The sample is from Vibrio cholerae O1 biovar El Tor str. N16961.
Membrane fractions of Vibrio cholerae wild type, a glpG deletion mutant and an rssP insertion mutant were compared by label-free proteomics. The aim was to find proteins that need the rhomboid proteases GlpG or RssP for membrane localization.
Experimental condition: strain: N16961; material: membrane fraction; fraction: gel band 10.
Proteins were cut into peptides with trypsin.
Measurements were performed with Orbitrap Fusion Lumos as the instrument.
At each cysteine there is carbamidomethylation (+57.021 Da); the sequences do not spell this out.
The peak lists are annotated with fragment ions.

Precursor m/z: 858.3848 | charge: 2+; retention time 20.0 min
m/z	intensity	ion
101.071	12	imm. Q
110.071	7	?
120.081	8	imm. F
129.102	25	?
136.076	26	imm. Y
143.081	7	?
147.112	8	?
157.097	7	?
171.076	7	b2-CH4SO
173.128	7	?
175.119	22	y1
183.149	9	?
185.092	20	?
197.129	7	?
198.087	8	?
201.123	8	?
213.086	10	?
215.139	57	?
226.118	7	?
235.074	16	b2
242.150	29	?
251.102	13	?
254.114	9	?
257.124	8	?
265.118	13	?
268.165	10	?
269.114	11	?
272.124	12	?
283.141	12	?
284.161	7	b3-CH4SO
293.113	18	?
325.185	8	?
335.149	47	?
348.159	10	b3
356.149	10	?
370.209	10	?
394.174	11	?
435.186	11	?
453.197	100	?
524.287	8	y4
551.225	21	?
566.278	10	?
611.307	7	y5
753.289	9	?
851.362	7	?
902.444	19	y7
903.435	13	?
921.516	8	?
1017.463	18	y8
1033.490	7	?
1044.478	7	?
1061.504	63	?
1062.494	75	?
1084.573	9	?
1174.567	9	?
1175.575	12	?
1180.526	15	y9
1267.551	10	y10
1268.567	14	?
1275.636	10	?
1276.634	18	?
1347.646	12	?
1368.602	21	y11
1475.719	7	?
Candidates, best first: {"M(+15.99)SLTSYDQYSTFTR": "99%"}
Elemental formula: C74H110N18O27S
Precursor mass error: +2.4 ppm
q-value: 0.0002
From protein: LPS-assembly lipoprotein LptE (lptE, Q9KTE8)
Protein's organism: Vibrio cholerae
Order taken from the database: M1-S2, Q8-Y9, T11-T13